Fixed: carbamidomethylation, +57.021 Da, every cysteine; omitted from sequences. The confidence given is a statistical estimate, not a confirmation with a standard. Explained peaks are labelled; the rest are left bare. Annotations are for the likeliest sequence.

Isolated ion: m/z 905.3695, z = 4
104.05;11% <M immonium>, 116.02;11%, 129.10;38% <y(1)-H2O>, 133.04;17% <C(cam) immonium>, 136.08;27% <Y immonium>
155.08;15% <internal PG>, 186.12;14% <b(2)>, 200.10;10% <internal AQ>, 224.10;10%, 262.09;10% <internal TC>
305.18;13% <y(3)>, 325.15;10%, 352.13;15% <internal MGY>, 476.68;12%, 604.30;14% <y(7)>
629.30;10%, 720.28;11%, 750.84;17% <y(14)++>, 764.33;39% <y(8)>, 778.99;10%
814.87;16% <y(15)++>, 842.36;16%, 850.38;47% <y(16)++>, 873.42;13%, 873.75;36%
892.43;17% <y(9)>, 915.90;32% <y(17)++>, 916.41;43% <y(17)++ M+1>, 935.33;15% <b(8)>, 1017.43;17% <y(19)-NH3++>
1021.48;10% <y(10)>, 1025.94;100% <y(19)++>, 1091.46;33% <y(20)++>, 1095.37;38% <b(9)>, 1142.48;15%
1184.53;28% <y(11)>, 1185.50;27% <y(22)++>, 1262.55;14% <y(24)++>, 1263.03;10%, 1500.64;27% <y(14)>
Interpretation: GKDTCEEDCPGSTMGYMAQSTQYEKCGGGQSAK
Estimated probability: 99%
Formula: C143H224N42O58S5
Calculated monoisotopic mass: 3617.4473 Da
Mass error: +0.4 ppm
Cleavages seen: 16 of 32
Precursor neutral mass: 3617.449 Da
Residues the ladder does not order: G1-K2, D3-D8, P10-G11, S12-T13, G15-Y16, S20-Q22, G27-Q30, S31-K33

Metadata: Species of origin: Homo sapiens. Sample details: material: ejaculated spermatozoa. Proteolysis was carried out with trypsin. Peptides were fragmented with HCD.